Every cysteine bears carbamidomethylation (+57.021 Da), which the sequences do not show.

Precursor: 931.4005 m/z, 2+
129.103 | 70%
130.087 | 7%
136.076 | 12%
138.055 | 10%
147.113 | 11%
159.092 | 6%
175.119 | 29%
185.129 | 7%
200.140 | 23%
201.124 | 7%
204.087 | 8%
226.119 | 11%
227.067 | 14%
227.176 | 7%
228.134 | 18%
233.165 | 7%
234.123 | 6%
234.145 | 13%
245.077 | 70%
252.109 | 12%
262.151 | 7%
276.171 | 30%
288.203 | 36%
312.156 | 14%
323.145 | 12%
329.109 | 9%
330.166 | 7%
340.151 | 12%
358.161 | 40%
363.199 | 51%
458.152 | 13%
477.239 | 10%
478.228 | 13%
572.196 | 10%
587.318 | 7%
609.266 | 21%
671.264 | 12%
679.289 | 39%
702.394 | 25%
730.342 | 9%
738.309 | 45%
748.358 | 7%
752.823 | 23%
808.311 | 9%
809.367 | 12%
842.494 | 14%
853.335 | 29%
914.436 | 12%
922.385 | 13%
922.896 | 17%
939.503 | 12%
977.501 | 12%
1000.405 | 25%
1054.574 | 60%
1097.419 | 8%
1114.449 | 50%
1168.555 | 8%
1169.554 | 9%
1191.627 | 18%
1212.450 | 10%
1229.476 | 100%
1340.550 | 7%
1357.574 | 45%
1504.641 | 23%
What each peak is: 175.12 [y1]; 227.07 [b2-H2O]; 245.08 [b2]; 262.15 [y2]; 276.17 [int FK]; 330.17 [a3]; 340.15 [b3-H2O]; 358.16 [b3]; 363.20 [y3]; 478.23 [y4]; 609.27 [y5]; 679.29 [y11++]; 730.34 [b6-H2O]; 738.31 [y6]; 748.36 [b6]; 752.82 [y12++]; 809.37 [y13++]; 853.34 [y7]; 922.90 [prec-NH3++]; 1000.41 [y8]; 1097.42 [y9-NH3]; 1114.45 [y9]; 1212.45 [y10-NH3]; 1229.48 [y10]; 1340.55 [y11-NH3]; 1357.57 [y11]; 1504.64 [y12]
Peptide: EDIFKDNFDEMDTSR [0.99]
Chemical formula: C78H116N20O31S
Calculated mass: 1860.7836 Da
Error: +1.5 ppm
Matched intensity: 58%
Source protein: Tubulin gamma-1 chain (Tubg1, P83887)
Residues: 411-425
Species: Mus musculus
Precursor neutral mass: 1860.786 Da

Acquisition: Material from Mus musculus was analysed. Experimental condition: genotype: wild type. Digestion: trypsin. Fragmentation type: HCD.